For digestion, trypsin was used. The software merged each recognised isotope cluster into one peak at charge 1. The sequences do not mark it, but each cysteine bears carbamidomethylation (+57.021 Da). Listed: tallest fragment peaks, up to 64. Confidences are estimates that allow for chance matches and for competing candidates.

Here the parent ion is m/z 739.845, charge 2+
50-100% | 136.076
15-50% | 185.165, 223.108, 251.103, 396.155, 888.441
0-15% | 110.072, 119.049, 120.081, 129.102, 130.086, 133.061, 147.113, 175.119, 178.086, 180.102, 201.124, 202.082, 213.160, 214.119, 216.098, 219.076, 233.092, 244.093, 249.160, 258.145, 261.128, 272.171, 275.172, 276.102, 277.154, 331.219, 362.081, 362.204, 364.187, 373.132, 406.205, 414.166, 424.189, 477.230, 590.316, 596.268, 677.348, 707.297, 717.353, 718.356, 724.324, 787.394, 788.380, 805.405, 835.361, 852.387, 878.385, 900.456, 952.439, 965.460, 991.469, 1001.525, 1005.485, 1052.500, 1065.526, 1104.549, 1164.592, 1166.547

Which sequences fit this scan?
1. YSYLM[+15.9949]QSLDSQK (confidence 99%)

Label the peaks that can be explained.
y1-18 at 129.102 | y1-17 at 130.086 | Imm-Y at 136.076 | y1 at 147.113 | int SL at 201.124 | int QS at 216.098 | a2 at 223.108 | b2-18 at 233.092 | int YL-28 at 249.160 | b2 at 251.103 | y2-17 at 258.145 | int LM[+15.9949] at 261.128 | y2 at 275.172 | int M[+15.9949]Q at 276.102 | int YL at 277.154 | y3 at 362.204 | int SYL at 364.187 | b3-18 at 396.155 | b3 at 414.166 | int YLM[+15.9949] at 424.189 | y4 at 477.230 | y5 at 590.316 | y6 at 677.348 | y7-18 at 787.394 | y7-17 at 788.380 | y7 at 805.405 | y8-64 at 888.441 | y8 at 952.439 | y9-64 at 1001.525 | y9 at 1065.526 | y10-64 at 1164.592

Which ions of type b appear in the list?
b2 and b3.

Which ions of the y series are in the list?
y1, y2, y3, y4, y5, y6, y7, y8 and y9.

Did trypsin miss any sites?
Zero.

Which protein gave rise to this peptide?
Serine/threonine-protein kinase TOR (LOC118271659, A0A9R0D7W8, Spodoptera frugiperda), residues 269 to 280.